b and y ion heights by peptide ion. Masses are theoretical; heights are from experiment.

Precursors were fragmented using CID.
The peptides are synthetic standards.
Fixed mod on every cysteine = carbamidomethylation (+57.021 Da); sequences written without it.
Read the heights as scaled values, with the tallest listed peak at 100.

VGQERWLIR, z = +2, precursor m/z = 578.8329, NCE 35
	175.119/23 [y1]
	285.156/3 [b3]
	285.653/3 [b5^2]
	288.203/9 [y2]
	294.187/1 [y4^2]
	372.237/51 [y5^2]
	378.693/1 [b6^2]
	401.287/13 [y3]
	414.198/7 [b4]
	435.235/4 [b7^2]
	436.759/2 [y6^2]
	500.788/5 [y7^2]
	529.299/9 [y8^2]
	570.299/100 [b5]
	587.366/27 [y4]
	743.468/4 [y5]
	756.379/7 [b6]
	869.463/31 [b7]
	872.510/1 [y6]
	982.547/78 [b8]
	1000.569/7 [y7]
	1057.590/1 [y8]

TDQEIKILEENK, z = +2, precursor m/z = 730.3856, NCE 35
	217.082/2 [b2]
	261.156/22 [y2]
	345.140/8 [b3]
	358.185/1 [b6^2]
	373.208/10 [y6^2]
	390.198/15 [y3]
	437.256/4 [y7^2]
	471.269/1 [b8^2]
	474.183/31 [b4]
	493.798/3 [y8^2]
	519.241/28 [y4]
	558.319/2 [y9^2]
	587.267/25 [b5]
	600.311/2 [b10^2]
	622.348/100 [y10^2]
	632.325/51 [y5]
	657.333/2 [b11^2]
	679.862/19 [y11^2]
	715.362/5 [b6]
	745.409/51 [y6]
	828.446/35 [b7]
	873.504/77 [y7]
	941.530/26 [b8]
	986.588/48 [y8]
	1070.573/29 [b9]
	1115.631/21 [y9]
	1199.615/27 [b10]
	1243.689/4 [y10]
	1313.658/17 [b11]
	1358.716/1 [y11]

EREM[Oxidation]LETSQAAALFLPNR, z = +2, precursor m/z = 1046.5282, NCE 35
	386.215/16 [y3]
	415.194/3 [b3]
	499.299/13 [y4]
	562.229/3 [b4]
	594.330/5 [y11^2]
	596.269/4 [b10^2]
	631.788/3 [b11^2]
	644.854/4 [y12^2]
	646.367/62 [y5]
	667.306/4 [b12^2]
	675.313/5 [b5]
	709.375/3 [y13^2]
	723.848/5 [b13^2]
	759.451/11 [y6]
	797.383/3 [b14^2]
	804.356/16 [b6]
	830.488/17 [y7]
	839.435/2 [y15^2]
	901.525/14 [y8]
	902.451/5 [b16^2]
	905.403/13 [b7]
	959.472/6 [b17^2]
	972.562/24 [y9]
	982.007/100 [y17^2]
	1100.621/6 [y10]
	1120.494/3 [b9]
	1187.653/14 [y11]
	1191.531/2 [b10]
	1262.568/4 [b11]
	1288.701/51 [y12]
	1333.605/4 [b12]
	1417.743/11 [y13]
	1446.689/4 [b13]
	1530.828/11 [y14]
	1593.758/4 [b14]
	1677.863/4 [y15]
	1706.842/12 [b15]
	1803.895/1 [b16]
	1806.906/3 [y16]
	1917.938/7 [b17]

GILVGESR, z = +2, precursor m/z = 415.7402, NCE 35
	171.113/16 [b2]
	175.119/8 [y1]
	262.151/4 [y2]
	274.145/1 [y5^2]
	284.197/41 [b3]
	330.687/48 [y6^2]
	383.265/67 [b4]
	387.229/10 [y7^2]
	391.194/9 [y3]
	440.287/6 [b5]
	448.215/100 [y4]
	547.283/58 [y5]
	569.329/4 [b6]
	656.361/3 [b7]
	660.367/38 [y6]